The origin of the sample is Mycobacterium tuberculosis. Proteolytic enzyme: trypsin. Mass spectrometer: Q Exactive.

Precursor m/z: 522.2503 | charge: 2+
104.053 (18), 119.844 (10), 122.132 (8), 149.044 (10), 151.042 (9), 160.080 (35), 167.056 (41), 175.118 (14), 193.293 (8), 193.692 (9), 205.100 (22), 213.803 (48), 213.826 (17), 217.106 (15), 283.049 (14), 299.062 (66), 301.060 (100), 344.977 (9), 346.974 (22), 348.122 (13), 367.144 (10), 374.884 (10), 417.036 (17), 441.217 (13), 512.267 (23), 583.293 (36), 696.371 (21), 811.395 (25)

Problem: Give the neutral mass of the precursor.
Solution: 1042.486 Da, i.e. (m/z − 1.00728) × 2.

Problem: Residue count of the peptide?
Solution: 9 amino acid residues.

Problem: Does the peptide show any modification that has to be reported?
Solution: Negative.

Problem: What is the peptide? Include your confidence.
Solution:
#1 MTDLAAHER | near certain

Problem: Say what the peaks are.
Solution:
imm M 104.053
y1 175.118
a2 205.100
b3 348.122
y3 441.217
y4 512.267
y5 583.293
y6 696.371
y7 811.395

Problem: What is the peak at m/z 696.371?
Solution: The signal at m/z 696.371 is annotated y6: the last 6 residues (LAAHER), charge 1+.

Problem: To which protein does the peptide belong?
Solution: MarR family transcriptional regulator (yusO, A0A655HPN0), residues 102 to 110; number of other genes with the same peptide: 1.

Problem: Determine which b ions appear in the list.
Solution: b3.